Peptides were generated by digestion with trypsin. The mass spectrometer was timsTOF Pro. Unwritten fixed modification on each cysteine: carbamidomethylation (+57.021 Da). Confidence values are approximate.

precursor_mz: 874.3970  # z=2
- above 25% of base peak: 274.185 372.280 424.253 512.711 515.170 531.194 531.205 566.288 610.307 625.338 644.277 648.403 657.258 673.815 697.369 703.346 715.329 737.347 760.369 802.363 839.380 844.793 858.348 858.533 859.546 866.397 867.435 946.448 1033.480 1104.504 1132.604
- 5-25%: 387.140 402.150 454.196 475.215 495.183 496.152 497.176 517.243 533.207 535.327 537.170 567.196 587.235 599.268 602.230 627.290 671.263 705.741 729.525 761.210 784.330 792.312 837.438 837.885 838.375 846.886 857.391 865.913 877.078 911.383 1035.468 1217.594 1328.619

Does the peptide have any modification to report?
Nope.

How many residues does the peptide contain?
The peptide has 15 residues.

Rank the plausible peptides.
GSQEELASWGHEYVR [confident, 99%]

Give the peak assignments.
274.19,y2 +VR
566.29,y4 +EY
703.35,y5 +H
760.37,y6 +G
946.45,y7 +W
1033.48,y8 +S
517.24,y8²⁺
1104.50,y9 +A
1217.59,y10 +L
673.82,y11²⁺ +E
531.21,b5
644.28,b6 +L
715.33,b7 +A
802.36,b8 +S
1328.62,y11-H2O
784.33,b8-H2O

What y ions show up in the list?
y2, y4, y5, y6, y7, y8, y9, y10 and y11.